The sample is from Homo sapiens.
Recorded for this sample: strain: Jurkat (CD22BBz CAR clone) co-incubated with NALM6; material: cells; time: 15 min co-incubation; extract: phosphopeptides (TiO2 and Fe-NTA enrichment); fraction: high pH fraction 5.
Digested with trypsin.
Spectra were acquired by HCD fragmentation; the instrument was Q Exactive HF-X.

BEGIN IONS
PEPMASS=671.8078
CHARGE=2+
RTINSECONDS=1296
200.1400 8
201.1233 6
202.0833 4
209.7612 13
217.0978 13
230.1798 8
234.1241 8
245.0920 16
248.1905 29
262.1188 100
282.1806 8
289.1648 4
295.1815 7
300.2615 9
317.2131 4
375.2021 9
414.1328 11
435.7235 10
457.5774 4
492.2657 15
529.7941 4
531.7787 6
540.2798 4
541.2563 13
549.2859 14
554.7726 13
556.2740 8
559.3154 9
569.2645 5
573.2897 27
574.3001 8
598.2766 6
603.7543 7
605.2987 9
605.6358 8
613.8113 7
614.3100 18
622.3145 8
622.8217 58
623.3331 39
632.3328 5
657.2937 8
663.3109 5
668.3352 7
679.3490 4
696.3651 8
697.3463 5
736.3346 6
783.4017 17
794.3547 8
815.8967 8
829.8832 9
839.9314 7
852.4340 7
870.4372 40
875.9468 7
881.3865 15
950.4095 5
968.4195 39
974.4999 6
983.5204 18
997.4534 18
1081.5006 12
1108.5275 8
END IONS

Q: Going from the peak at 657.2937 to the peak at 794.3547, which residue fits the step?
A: Taking the difference yields 137.0610, in agreement with histidine (H), residue mass 137.0589.

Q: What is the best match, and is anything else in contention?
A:
1. FNISSHNQS(ph)PK(+4) | 99%

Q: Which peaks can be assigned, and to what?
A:
mz,ion
262.1188,b(2)
622.8217,prec-H3PO4++
870.4372,y(8)-H3PO4
968.4195,y(8)
248.1905,y(2)
983.5204,y(9)-H3PO4
997.4534,b(9)-H3PO4
783.4017,y(7)-H3PO4
245.0920,b(2)-NH3
492.2657,y(9)-H3PO4++
881.3865,y(7)
549.2859,y(10)-H3PO4++
541.2563,y(9)++
1081.5006,y(9)
435.7235,y(8)-H3PO4++
559.3154,y(5)-H3PO4
375.2021,b(3)
657.2937,y(5)
230.1798,y(2)-H2O
794.3547,y(6)
234.1241,a(2)
598.2766,y(10)++
201.1233,internal-IS
950.4095,y(8)-H2O
317.2131,y(3)-H3PO4

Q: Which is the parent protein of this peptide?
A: Anaphase-promoting complex subunit 1 (ANAPC1, Q9H1A4), residues 369 to 379.

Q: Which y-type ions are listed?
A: y2, y5, y6, y7, y8, y9 and y10.

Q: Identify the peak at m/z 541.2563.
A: The m/z 541.2563 peak is y(9)++, meaning the last 9 residues (ISSHNQSPK), charge 2+.

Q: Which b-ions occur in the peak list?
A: b2 and b3.